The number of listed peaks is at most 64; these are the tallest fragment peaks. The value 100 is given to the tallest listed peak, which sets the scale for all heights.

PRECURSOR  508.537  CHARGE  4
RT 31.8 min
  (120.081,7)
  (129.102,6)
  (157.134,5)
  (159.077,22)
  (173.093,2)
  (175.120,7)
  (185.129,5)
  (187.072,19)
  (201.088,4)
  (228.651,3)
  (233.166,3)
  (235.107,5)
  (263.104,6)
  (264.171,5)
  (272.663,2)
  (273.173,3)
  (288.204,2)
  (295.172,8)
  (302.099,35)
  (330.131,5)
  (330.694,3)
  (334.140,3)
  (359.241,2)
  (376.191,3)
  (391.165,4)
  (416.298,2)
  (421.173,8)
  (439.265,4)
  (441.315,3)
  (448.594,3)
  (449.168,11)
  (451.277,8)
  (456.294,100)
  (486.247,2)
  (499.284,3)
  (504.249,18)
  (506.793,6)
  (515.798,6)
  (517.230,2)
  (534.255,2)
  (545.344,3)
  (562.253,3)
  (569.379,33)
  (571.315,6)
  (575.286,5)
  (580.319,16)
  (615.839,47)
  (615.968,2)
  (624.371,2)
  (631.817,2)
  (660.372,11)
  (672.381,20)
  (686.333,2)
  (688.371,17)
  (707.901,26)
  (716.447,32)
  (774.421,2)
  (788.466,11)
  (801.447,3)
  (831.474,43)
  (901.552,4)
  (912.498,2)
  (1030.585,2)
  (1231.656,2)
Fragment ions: [(175.120, "y1"), (288.204, "y2"), (416.298, "y3"), (545.344, "y4"), (273.173, "y4(2+)"), (660.372, "y5"), (330.694, "y5(2+)"), (788.466, "y6"), (901.552, "y7"), (451.277, "y7(2+)"), (1030.585, "y8"), (515.798, "y8(2+)"), (580.319, "y9(2+)"), (615.839, "y10(2+)"), (672.381, "y11(2+)"), (448.594, "y11(3+)"), (707.901, "y12(2+)"), (391.165, "b3"), (504.249, "b4"), (688.371, "b6"), (801.447, "b7"), (264.171, "y4-H2O(2+)"), (506.793, "y8-H2O(2+)"), (571.315, "y9-H2O(2+)"), (486.247, "b4-H2O"), (624.371, "b6-CH4SO"), (330.131, "internal-AEE")]
Proposed peptides:
1. M(ox)KDLIALAEEIKDEKLR | near certain
PTMs: oxidation on M1
Chemical formula: C88H155N23O29S
Calculated mass: 2030.1082 Da
Share of listed intensity explained: 38%
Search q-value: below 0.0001
Source protein: HD domain-containing protein (MMP0230, Q6M0P0)
Location: 1-17
Probable second peptide in the scan: DADFLPAIR, 2+, precursor 509.27. Ions: b2 187.072, b3 302.099, y3 359.241, b4 449.168, y4 456.294, b5 562.253, y5 569.379, y6 716.447, y7 831.474

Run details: Species in the dataset: Nitratidesulfovibrio vulgaris str. Hildenborough and Methanococcus maripaludis S2. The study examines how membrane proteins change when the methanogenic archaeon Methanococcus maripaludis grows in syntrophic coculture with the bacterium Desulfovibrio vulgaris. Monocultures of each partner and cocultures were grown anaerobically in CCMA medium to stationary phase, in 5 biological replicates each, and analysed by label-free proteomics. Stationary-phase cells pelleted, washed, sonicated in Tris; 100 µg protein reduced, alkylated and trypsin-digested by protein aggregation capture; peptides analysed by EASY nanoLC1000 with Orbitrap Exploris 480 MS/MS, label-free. Sample details: treatment: monoculture; material: whole cells; medium: CCMA medium, anaerobic, 37 °C; time: stationary phase. The peptides result from digestion with trypsin. The instrument in this experiment was Orbitrap Exploris 480; ions were fragmented by HCD.